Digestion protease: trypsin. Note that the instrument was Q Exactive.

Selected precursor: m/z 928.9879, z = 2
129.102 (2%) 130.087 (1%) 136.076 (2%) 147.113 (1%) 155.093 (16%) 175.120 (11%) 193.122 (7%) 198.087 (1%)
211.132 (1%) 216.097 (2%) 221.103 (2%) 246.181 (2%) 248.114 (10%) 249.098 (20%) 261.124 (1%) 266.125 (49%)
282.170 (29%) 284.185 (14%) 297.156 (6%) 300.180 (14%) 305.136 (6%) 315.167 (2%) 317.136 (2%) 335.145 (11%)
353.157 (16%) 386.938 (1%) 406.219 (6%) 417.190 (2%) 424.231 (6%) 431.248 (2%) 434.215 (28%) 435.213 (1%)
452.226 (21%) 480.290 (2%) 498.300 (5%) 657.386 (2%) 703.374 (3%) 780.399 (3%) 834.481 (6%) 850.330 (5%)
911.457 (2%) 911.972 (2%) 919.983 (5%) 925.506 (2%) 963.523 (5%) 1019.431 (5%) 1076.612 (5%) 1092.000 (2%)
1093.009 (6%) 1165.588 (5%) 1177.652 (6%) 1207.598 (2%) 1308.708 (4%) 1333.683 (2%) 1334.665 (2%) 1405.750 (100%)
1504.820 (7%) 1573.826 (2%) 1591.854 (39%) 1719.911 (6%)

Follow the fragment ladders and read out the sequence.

The precursor's neutral mass is 1855.961 Da, given m/z 928.9879 and charge 2+.

y ions read from the C-terminal end; the starting point is water plus a proton (19.018):
y1 175.120: +156.102 = R
y? 834.481: +659.361 = an unassigned stretch
y? 963.523: +129.042 = E
y? 1076.612: +113.089 = L/I
y? 1177.652: +101.040 = T
y? 1308.708: +131.056 = M
y? 1405.750: +97.042 = P
y? 1504.820: +99.070 = V
y? 1591.854: +87.034 = S
y? 1719.911: +128.057 = Q
What remains between the final y ion and the whole peptide (MH+)? 137.06 = H

Take a proton (1.007) as the start and read the b series from the N-terminus:
b2 266.125: +265.118 = a gap (could be H + Q, in either order)
b3 353.157: +87.032 = S
b4 452.226: +99.069 = V

From these steps alone: HQSVPMTLE<gap 659.361>R. Any L could be I.

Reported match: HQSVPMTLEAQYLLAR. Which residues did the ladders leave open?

AQYLLA accounts for the 659.361 gap (calc. 659.364).
Calculated mass 1855.961 Da; observed 1855.961 Da.

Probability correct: 99%
Matched peaks:
175.120	y1 +R
834.481	y7
963.523	y8 +E
1076.612	y9 +L
1177.652	y10 +T
1308.708	y11 +M
1405.750	y12 +P
703.374	y12 2+
1504.820	y13 +V
1591.854	y14 +S
1719.911	y15 +Q
266.125	b2 +HQ
353.157	b3 +S
452.226	b4 +V
248.114	b2-H2O
249.098	b2-NH3
335.145	b3-H2O
434.215	b4-H2O
424.231	a4
919.983	precursor-H2O 2+
198.087	int(QS-H2O)
216.097	int(QS)
297.156	int(QSV-H2O)
315.167	int(QSV)
136.076	imm Y